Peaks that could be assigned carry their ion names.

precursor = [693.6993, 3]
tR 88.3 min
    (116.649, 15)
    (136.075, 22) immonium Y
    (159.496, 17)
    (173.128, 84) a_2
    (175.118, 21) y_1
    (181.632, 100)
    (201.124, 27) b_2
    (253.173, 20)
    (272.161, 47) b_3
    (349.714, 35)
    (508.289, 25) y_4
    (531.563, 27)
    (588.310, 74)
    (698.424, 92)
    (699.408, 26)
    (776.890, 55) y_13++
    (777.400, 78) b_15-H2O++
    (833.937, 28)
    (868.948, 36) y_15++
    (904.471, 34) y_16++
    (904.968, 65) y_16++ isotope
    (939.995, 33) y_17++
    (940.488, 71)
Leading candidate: SLAAALPESSRPLYDGLYR (fairly confident, 90%)
PTMs: none | Chemical formula: C93H147N25O29 | Calculated monoisotopic mass: 2078.0797 Da | Error: -1.7 ppm | Bond coverage: 6 of 18 | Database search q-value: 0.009 | Observed mass: 2078.076 Da

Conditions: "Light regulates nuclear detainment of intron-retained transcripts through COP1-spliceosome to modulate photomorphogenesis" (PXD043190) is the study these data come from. The sample analysed here came from Arabidopsis thaliana. Sample conditions: genotype: DCS2 overexpression (YFP tag); treatment: immunoprecipitation bait DCS2 (YFP tag). Protease: trypsin. Acquired on Orbitrap Fusion with HCD.